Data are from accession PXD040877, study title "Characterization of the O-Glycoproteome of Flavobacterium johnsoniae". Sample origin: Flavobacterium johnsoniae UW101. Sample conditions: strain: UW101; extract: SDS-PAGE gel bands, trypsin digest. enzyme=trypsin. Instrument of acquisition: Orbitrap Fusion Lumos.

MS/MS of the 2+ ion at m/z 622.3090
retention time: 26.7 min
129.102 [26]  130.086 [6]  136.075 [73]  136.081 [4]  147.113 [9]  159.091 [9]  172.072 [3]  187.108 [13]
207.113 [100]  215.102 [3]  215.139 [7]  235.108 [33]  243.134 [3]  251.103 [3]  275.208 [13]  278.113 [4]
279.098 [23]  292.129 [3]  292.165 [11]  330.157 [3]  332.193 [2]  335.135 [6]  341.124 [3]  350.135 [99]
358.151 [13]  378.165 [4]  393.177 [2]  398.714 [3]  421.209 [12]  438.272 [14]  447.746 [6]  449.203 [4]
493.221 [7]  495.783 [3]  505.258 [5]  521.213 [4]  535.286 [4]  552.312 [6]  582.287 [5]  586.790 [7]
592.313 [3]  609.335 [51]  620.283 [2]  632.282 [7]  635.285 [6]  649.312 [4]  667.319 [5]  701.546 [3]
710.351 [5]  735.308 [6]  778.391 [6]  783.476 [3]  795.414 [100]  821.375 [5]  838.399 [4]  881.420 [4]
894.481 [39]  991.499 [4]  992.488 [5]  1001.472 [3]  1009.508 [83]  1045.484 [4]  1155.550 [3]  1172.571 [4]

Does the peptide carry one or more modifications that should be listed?
Nope.

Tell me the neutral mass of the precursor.
Subtract 1.00728 from the m/z and multiply the result by 2: 1242.603 Da.

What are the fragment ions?
y1 = 147.113; y2 = 275.208; y3 = 438.272; y4 = 552.312; y5 = 609.335; y6 = 795.414; y7 = 894.481; y7²⁺ = 447.746; y8 = 1009.508; y8²⁺ = 505.258; y9 = 1172.571; y9²⁺ = 586.790; b2 = 235.108; b3 = 350.135; b4 = 449.203; b5 = 635.285; y1-H2O = 129.102; y1-NH3 = 130.086; y4-NH3 = 535.286; y5-NH3 = 592.313; y6-NH3 = 778.391; y8-H2O = 991.499; y8-NH3 = 992.488; y9-NH3 = 1155.550; a2 = 207.113; a4 = 421.209; int(GN) = 172.072; int(DV-CO) = 187.108; int(DV) = 215.102; int(YD-CO) = 251.103; int(NY) = 278.113; int(YD) = 279.098; int(YK) = 292.165; int(GNY) = 335.135; int(WGN) = 358.151; int(YDV) = 378.165; int(WGNY) = 521.213; imm Y = 136.075; imm W = 159.091

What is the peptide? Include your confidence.
1) AYDVWGNYKK, probability 0.99

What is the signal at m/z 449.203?
That peak, m/z 449.203, is b4: the first 4 residues (AYDV), charge 1+.